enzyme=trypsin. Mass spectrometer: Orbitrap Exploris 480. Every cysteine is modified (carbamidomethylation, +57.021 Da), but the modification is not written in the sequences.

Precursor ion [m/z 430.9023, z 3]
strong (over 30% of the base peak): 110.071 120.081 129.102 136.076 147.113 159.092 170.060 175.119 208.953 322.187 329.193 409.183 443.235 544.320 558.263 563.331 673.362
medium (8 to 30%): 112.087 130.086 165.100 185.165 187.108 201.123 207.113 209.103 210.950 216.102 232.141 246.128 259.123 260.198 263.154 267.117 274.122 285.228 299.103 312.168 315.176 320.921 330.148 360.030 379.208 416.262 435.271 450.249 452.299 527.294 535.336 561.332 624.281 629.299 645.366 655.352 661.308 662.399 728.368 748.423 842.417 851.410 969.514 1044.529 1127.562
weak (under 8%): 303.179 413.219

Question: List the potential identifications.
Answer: IAHIQVADNPGR
Confidence: 0.99

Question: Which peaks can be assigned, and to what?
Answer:
y1	175.119
y2	232.141
y3	329.193
y3++	165.100
y4	443.235
y5	558.263
y6	629.299
y7	728.368
y9	969.514
b3	322.187
b4	435.271
b5	563.331
b6	662.399
y3-NH3	312.168
b6-NH3	645.366
a5	535.336
int. HIQ	379.208
int. AHIQ	450.249
Imm-H	110.071
Imm-R-NH3	112.087

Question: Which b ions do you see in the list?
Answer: b3, b4, b5 and b6.

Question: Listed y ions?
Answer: y1, y2, y3, y4, y5, y6, y7 and y9.

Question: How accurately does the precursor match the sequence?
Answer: Theory gives m/z 430.9020; the error is then +0.8 ppm.